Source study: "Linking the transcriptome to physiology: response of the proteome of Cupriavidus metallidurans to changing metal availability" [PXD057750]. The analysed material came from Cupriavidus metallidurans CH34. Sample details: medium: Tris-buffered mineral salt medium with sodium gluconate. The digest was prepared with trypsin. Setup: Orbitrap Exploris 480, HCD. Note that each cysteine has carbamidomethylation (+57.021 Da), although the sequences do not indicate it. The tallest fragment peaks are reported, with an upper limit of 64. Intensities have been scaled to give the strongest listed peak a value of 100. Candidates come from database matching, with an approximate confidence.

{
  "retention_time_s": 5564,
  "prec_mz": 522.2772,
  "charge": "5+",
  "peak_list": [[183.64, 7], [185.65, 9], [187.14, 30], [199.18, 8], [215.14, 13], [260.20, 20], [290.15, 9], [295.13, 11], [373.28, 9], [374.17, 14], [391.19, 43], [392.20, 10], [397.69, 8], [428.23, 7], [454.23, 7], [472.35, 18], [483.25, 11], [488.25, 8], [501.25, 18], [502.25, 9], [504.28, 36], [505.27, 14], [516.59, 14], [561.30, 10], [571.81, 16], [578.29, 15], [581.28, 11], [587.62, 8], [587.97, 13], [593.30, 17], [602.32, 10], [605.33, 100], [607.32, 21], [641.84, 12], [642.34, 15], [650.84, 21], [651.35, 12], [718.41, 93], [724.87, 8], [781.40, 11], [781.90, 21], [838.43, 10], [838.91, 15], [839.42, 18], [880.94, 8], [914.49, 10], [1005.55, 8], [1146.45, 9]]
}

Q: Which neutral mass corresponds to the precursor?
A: It comes to 2606.350 Da, via (m/z − 1.00728) × 5.

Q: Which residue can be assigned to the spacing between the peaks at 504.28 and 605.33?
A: The residue matching the gap of 101.05 is threonine (T), residue mass 101.05.

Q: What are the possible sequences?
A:
1. KNVADGIAHVHASFNNTIITITDR (confident)

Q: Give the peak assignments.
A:
mz,ion
187.14,TI-CO internal
215.14,TI internal
290.15,y2
374.17,y3-NH3
391.19,y3
483.25,b14³⁺
504.28,y4
571.81,b11²⁺
605.33,y5
607.32,b12²⁺
641.84,b13-H2O²⁺
642.34,b13-H2O²⁺ isotope
650.84,b13²⁺
718.41,y6
724.87,y13-NH3²⁺
781.40,b15²⁺
1005.55,b10

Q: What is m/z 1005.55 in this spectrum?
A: m/z 1005.55 is assigned as b10, that is, the first 10 residues (KNVADGIAHV), charge 1+.

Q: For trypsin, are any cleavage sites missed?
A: Cleavage was missed after K1, for a total of 1.

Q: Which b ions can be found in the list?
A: b10, b11, b12, b13, b14 and b15.

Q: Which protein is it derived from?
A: Small ribosomal subunit protein uS11 (rpsK, Q1LI61), residues 18 to 41.